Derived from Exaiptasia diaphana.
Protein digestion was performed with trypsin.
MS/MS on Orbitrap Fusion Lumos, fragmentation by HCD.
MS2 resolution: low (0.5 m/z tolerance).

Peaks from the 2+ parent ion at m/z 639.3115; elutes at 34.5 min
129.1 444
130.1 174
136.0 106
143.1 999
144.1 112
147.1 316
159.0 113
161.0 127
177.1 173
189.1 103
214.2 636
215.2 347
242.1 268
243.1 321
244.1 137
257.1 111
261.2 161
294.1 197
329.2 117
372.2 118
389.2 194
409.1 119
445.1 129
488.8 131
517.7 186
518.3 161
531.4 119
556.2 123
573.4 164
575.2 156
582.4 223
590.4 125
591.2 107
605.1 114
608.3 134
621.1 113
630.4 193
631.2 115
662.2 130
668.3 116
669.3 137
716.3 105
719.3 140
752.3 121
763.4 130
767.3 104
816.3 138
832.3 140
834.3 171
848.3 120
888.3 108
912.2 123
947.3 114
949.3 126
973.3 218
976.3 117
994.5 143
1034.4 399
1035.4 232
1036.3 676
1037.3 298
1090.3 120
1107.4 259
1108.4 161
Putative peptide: (+57.02)-LASDATSWQNK - 70%
Peak annotations:
129.1 444 y1-18
130.1 174 ?
136.0 106 ?
143.1 999 a1
144.1 112 ?
147.1 316 y1
159.0 113 immonium W
161.0 127 ?
177.1 173 ?
189.1 103 ?
214.2 636 a2
215.2 347 ?
242.1 268 b2
243.1 321 y2-18
244.1 137 ?
257.1 111 ?
261.2 161 y2
294.1 197 ?
329.2 117 b3
372.2 118 y3-17
389.2 194 y3
409.1 119 ?
445.1 129 ?
488.8 131 ?
517.7 186 ?
518.3 161 ?
531.4 119 ?
556.2 123 ?
573.4 164 ?
575.2 156 y4
582.4 223 ?
590.4 125 ?
591.2 107 ?
605.1 114 ?
608.3 134 ?
621.1 113 ?
630.4 193 precursor-18^2
631.2 115 ?
662.2 130 y5
668.3 116 ?
669.3 137 ?
716.3 105 ?
719.3 140 ?
752.3 121 ?
763.4 130 y6
767.3 104 ?
816.3 138 ?
832.3 140 ?
834.3 171 y7
848.3 120 ?
888.3 108 ?
912.2 123 ?
947.3 114 ?
949.3 126 y8
973.3 218 ?
976.3 117 ?
994.5 143 ?
1034.4 399 ?
1035.4 232 ?
1036.3 676 y9
1037.3 298 y9 M+1
1090.3 120 ?
1107.4 259 y10
1108.4 161 y10 M+1